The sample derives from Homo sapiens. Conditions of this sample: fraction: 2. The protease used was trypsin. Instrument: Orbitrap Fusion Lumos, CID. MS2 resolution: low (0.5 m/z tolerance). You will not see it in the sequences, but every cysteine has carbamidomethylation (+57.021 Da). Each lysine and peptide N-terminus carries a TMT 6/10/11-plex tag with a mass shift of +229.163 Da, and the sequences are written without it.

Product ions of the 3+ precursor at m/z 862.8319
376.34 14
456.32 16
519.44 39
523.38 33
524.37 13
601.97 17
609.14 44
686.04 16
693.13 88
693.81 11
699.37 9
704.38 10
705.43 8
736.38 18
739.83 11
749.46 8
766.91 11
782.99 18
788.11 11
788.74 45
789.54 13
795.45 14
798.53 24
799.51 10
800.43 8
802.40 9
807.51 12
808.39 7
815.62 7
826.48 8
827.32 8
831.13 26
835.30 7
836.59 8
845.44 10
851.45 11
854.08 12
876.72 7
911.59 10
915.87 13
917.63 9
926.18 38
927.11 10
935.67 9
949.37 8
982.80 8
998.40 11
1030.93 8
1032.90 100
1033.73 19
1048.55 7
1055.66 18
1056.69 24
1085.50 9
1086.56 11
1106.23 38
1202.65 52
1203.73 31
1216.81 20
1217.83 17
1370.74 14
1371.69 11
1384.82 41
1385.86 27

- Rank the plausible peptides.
    AGQNVVLSGFPAPALQANVFK	99%

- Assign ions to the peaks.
  y1 at 376.34, y2 at 523.38, y4 at 736.38, y5 at 807.51, y7 at 1048.55, y9 at 1216.81, y9^2+ at 609.14, y11 at 1384.82, y11^2+ at 693.13, y12^2+ at 766.91, y13^2+ at 795.45, b5 at 699.37, b6 at 798.53, b7 at 911.59, b9 at 1055.66, b10 at 1202.65, b10^2+ at 601.97, b12 at 1370.74, b12^2+ at 686.04, b15^2+ at 826.48, b17^2+ at 926.18, b19^2+ at 1032.90, b20^2+ at 1106.23, y6 or y16-H2O^2+ at 935.67, y2 13C at 524.37, b6 13C at 799.51, y5 13C at 808.39, b10 13C at 1203.73, y9 13C at 1217.83, b12 13C at 1371.69, y11 13C at 1385.86

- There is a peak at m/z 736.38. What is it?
  The ion y4 accounts for m/z 736.38: the last 4 residues (NVFK), charge 1+.